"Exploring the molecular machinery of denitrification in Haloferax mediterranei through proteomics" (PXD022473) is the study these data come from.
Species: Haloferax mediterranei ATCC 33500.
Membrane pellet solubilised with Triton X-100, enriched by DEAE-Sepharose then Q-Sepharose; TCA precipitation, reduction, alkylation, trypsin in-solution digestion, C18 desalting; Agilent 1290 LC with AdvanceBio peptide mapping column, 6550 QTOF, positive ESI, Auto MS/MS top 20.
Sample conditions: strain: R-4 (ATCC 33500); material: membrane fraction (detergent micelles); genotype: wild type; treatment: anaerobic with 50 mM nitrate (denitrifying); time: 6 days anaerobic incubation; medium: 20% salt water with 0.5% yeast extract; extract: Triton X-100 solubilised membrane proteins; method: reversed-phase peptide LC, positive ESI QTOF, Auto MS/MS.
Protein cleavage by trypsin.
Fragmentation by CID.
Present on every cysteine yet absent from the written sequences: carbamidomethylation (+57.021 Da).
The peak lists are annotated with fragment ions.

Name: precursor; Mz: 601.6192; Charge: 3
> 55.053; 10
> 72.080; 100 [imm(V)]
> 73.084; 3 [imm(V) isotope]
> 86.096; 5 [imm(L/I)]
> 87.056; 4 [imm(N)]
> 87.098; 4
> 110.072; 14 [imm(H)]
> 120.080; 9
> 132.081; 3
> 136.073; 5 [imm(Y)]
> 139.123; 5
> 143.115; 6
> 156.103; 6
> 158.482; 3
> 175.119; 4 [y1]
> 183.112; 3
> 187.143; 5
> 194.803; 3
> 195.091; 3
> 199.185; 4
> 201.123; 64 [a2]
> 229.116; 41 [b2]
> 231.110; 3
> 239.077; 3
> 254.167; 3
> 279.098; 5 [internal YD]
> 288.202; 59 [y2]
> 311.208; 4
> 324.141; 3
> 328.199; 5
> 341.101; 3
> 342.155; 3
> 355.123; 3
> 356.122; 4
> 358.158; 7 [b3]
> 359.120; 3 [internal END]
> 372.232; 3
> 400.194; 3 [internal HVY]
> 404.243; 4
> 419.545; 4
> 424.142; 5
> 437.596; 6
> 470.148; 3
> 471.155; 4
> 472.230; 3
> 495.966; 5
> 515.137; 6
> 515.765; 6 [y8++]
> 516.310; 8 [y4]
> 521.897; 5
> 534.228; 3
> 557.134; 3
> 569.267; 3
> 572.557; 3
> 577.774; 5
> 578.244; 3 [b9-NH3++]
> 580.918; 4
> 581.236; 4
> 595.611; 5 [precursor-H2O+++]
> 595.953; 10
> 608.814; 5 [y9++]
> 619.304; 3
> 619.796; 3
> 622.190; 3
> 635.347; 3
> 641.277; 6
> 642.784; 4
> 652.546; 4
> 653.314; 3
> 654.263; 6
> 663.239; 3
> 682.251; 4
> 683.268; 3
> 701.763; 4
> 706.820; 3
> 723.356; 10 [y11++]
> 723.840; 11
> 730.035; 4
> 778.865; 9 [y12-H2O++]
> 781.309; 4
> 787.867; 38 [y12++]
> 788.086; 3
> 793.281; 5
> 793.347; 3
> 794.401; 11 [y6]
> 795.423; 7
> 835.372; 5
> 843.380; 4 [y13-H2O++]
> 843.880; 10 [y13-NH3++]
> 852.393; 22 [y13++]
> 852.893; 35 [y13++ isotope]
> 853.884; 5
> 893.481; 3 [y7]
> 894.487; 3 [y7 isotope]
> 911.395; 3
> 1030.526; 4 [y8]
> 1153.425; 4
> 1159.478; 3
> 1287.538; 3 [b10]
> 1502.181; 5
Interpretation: VEENDWHVYDIDLR, probability 99%
Mods: none; Calculated monoisotopic mass: 1801.8271 Da; Intensity explained: 63%; Backbone bonds with an ion: 10 of 13; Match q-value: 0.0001; Protein: 2-oxoglutarate synthase subunit KorA (porA, I3R4C1); Position in protein: 129-142; Stretches of unproven order: N4-D5, Y9-D10, I11-D12